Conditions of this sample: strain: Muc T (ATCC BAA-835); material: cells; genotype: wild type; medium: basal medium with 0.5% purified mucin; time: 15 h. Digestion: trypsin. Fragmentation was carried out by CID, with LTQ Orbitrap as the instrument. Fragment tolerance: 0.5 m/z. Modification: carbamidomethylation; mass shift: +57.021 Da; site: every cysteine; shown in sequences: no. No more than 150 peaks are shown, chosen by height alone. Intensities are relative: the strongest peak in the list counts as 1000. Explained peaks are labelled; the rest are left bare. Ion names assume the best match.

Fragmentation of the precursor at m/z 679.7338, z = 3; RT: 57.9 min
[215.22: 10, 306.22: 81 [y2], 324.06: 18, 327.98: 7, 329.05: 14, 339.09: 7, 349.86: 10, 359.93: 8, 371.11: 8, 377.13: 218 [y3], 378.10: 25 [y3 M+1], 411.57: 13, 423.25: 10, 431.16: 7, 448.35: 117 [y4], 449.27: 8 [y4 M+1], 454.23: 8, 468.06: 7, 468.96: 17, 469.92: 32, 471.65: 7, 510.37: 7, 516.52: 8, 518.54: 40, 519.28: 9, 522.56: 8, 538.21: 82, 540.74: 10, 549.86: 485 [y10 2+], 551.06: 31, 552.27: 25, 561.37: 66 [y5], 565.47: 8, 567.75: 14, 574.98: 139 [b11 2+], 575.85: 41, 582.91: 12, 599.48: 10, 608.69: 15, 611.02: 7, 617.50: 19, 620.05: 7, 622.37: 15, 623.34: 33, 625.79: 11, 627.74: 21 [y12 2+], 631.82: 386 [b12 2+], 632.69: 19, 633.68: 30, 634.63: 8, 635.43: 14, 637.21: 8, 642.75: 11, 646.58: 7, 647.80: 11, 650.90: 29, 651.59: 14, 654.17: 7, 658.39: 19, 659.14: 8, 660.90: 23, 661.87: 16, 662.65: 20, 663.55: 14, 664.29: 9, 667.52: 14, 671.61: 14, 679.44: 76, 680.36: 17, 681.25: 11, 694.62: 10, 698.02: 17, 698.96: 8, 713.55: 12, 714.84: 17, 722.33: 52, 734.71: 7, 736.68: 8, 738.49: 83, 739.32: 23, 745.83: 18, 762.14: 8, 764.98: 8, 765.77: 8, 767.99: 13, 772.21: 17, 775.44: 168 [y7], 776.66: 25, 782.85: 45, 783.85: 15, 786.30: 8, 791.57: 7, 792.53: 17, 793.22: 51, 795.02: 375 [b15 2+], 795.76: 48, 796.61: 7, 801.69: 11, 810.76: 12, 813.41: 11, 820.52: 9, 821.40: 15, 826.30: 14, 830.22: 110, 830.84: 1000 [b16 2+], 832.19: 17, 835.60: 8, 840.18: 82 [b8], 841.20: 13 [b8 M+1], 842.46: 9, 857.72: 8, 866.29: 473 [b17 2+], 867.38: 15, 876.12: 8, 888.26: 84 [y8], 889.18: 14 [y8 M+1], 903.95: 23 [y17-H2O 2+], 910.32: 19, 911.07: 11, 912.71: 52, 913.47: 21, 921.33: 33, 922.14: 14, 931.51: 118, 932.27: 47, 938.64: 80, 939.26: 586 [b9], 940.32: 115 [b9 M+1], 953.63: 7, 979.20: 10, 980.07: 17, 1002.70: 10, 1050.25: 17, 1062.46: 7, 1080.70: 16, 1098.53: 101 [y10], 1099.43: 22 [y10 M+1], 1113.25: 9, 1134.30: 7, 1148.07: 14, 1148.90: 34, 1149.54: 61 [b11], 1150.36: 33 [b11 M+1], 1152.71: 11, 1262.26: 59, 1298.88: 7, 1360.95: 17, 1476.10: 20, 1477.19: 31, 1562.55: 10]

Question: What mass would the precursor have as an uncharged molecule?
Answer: 2036.180 Da. Working: subtract the proton mass 1.00728 from the m/z, then multiply by 3.

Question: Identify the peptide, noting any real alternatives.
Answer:
  IVLQDLTGVPLLVDLAAMR (very strong, 99%)